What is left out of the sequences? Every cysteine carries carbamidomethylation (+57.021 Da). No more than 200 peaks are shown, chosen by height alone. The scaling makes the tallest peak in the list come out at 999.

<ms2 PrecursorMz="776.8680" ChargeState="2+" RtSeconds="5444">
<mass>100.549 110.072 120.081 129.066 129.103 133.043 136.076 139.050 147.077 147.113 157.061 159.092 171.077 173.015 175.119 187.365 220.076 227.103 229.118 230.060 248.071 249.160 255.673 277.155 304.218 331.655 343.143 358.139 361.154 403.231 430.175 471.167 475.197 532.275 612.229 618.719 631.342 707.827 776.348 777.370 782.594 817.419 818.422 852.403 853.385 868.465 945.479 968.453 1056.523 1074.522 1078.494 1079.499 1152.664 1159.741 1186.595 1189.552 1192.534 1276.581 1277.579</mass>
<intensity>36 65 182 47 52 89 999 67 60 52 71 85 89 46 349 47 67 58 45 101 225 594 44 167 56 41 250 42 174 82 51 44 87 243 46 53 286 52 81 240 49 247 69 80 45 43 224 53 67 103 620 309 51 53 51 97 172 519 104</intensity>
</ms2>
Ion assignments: 175.119 = y1, 403.231 = y3, 532.275 = y4, 631.342 = y5, 817.419 = y6, 945.479 = y7, 1074.522 = y8, 1189.552 = y9, 1276.581 = y10, 277.155 = b2, 249.160 = a2, 229.118 = internal-VE, 136.076 = immonium Y, 159.092 = immonium W, 818.422 = y6 isotope, 1277.579 = y10 isotope
Candidate: LYSDEQWVEVER
How sure: 99%
Formula: C69H101N17O24
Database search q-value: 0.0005
Source protein: Copine-6 (CPNE6, O95741)
Position in protein: 48-59
Organism: Homo sapiens
Measured neutral mass: 1551.721 Da
Order not fixed by the main ion series: L1-Y2, V10-E11
Probable co-eluting peptide: CSLNPEWNETFR, charge 2, m/z 776.85; its peaks: 248.071 = b2, 361.154 = b3, 475.197 = b4, 852.403 = y6, 1078.494 = y8, 1192.534 = y9

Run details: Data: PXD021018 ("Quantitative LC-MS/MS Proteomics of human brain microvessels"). The sample was taken from Homo sapiens. Label-free quantitative proteomics of microvessels isolated from human brain samples to measure drug-metabolizing enzymes, transporters and other proteins for use in physiologically based pharmacokinetic models. The samples are individual donor brains. The protease here was trypsin. The fragmentation method was HCD, and the measurements were made on Q Exactive HF.